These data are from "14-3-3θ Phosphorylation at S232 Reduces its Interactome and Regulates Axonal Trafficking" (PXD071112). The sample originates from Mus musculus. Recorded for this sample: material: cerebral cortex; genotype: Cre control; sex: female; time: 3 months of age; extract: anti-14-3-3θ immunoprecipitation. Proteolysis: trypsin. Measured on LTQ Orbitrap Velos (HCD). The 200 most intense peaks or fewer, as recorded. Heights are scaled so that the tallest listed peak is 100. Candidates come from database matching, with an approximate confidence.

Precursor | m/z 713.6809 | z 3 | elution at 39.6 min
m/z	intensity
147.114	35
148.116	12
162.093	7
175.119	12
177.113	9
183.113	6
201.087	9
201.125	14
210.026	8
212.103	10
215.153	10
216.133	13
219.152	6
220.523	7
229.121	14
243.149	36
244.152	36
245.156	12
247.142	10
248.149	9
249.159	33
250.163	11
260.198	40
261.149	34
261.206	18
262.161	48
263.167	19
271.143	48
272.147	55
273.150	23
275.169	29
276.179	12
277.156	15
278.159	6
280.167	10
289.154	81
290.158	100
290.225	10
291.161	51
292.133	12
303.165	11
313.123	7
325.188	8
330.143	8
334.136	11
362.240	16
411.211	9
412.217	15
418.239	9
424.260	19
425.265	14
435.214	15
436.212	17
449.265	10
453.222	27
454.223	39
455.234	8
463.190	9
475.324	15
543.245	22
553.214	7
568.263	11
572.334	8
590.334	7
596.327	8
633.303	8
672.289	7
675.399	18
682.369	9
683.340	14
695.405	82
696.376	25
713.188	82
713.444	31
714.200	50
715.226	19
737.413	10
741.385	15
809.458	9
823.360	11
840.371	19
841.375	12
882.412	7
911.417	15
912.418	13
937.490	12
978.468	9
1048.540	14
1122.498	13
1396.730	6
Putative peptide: QT(-18.01)IENSQGAYQEAFDISKK
Reliability: uncertain
Also possible: QTIENS(-18.01)QGAYQEAFDISKK, outside chance
Positional isomers that this scan does not fully resolve.
Labelled peaks, assuming the first: y1 at 147.114 | b2 at 212.103 | b3 at 325.188 | y3 at 362.240 | b4-H2O at 436.212 | b4 at 454.223 | y4 at 475.324 | b5 at 568.263 | y5-H2O at 572.334 | y6 at 737.413 | b8-NH3 at 823.360 | b8 at 840.371 | b8 M+1 at 841.375 | b9 at 911.417 | b9 M+1 at 912.418 | y8 at 937.490 | y9-NH3 at 1048.540